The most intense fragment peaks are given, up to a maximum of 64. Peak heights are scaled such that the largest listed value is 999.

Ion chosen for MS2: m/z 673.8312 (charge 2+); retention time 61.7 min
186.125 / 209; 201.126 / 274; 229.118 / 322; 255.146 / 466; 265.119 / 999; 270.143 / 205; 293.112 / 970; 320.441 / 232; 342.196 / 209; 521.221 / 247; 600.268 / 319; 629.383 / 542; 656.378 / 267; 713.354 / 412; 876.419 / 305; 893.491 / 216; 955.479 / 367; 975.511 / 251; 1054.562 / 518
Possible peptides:
  YEVEILSHDNK, confident
PTMs: none
Molecular formula: C59H91N15O21
Calculated monoisotopic mass: 1345.6514 Da
Precursor mass error: -2.6 ppm
Matched intensity: 50%
Cleavages seen: 5 of 10
Protein: Delta(14)-sterol reductase LBR (Lbr, Q3U9G9)
Position in protein: 23-33
Organism: Mus musculus
Precursor neutral mass: 1345.648 Da
Fragment ions: 229.12 [internal-EV] | 265.12 [a2] | 293.11 [b2] | 521.22 [b4] | 600.27 [y5] | 713.35 [y6] | 955.48 [y8]

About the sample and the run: This sample is of Mus musculus origin. Cleavage enzyme: trypsin. Tandem mass spectra were obtained on Orbitrap Exploris 480 by means of HCD fragmentation.